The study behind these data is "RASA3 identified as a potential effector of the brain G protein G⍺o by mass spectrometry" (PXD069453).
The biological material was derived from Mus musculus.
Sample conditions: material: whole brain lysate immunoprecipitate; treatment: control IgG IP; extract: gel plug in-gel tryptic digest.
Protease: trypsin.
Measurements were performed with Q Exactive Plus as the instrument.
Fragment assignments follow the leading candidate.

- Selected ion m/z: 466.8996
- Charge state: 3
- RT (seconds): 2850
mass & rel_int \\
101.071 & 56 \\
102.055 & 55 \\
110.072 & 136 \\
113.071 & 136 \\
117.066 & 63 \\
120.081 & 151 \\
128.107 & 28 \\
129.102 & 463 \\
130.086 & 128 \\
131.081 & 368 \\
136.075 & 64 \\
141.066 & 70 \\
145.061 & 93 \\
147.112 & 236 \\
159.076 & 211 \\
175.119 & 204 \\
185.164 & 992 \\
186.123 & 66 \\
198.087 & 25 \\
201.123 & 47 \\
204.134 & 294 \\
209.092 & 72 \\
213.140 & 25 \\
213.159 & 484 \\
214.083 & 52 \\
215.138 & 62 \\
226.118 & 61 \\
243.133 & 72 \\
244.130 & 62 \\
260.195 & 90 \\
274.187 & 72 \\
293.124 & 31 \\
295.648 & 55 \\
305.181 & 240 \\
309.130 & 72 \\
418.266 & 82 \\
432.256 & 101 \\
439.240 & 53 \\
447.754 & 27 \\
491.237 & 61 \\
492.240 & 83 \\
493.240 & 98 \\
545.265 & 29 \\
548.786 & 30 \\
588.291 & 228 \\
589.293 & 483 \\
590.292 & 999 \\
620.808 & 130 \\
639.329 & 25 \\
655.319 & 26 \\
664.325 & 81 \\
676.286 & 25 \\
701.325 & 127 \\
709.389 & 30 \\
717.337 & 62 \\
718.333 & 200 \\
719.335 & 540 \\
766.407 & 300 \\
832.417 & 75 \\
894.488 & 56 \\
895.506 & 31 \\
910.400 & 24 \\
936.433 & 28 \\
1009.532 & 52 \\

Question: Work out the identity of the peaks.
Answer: immonium F (120.081), y1-H2O (129.102), y1-NH3 (130.086), a2 (131.081), b2-H2O (141.066), y1 (147.112), b2 (159.076), y2-H2O (186.123), b3-H2O (198.087), y4-NH3(2+) (201.123), y2 (204.134), y3 (305.181), y4 (418.266), y9-NH3(2+) (439.240), y9(2+) (447.754), y11(2+) (548.786), y13(2+) (620.808), y14-H2O(2+) (655.319), y14(2+) (664.325), y7 (709.389), y8 (766.407), y10 (1009.532)

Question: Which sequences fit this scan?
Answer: {"ASGSSDKGGSFLTGK": "99%"}